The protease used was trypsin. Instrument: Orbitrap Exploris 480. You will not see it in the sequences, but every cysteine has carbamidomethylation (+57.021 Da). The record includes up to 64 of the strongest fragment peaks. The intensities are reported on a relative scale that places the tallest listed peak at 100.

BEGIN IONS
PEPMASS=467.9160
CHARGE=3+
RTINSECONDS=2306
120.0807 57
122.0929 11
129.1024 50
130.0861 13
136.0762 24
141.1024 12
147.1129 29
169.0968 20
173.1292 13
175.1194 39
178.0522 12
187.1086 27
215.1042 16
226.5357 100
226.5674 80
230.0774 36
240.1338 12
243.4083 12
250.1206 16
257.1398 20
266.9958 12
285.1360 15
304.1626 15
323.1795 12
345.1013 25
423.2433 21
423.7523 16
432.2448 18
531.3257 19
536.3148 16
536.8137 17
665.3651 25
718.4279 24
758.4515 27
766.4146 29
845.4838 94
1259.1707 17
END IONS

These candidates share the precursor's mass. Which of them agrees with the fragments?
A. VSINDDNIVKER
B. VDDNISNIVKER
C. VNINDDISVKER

Chosen: B (VDDNISNIVKER). Ion types: b and y; matched: 5 for A, 8 for B and 3 for C.

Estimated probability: 99%
Fragment assignments:
* 175.1194 = y1
* 187.1086 = a2
* 215.1042 = b2
* 304.1626 = y2
* 423.2433 = y7^2
* 531.3257 = y4
* 536.8137 = y9^2
* 758.4515 = y6
* 845.4838 = y7